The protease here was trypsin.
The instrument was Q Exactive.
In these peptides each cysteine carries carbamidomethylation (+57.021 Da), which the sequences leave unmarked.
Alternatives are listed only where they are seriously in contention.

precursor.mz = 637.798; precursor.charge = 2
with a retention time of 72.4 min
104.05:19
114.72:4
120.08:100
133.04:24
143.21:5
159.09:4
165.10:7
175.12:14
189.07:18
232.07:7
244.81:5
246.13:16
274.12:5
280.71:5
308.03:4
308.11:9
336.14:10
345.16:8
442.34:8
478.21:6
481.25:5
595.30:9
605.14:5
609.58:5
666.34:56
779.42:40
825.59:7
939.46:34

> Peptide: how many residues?
Number of residues: 10.

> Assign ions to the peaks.
175.12 [y1 +R] | 595.30 [y4 +CFL] | 666.34 [y5 +A] | 779.42 [y6 +I] | 939.46 [y7 +C] | 189.07 [b2 +MG] | 336.14 [b3 +F] | 232.07 [int. AC] | 308.11 [int. FC] | 345.16 [int. CIA] | 478.21 [int. GFCI] | 104.05 [imm M] | 120.08 [imm F] | 133.04 [imm C(cam)]

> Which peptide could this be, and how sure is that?
MGFCIACFLR
Match confidence: 0.99
Other contenders: none

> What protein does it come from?
Sulphur transport domain-containing protein (HMPREF9195_00915, A0AA87NQR3, Treponema medium), residues 30 to 39; number of other genes with the same peptide: 1.

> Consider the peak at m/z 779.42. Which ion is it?
m/z: 779.42 | Ion: y6 | Description: the last 6 residues (IACFLR), charge 1+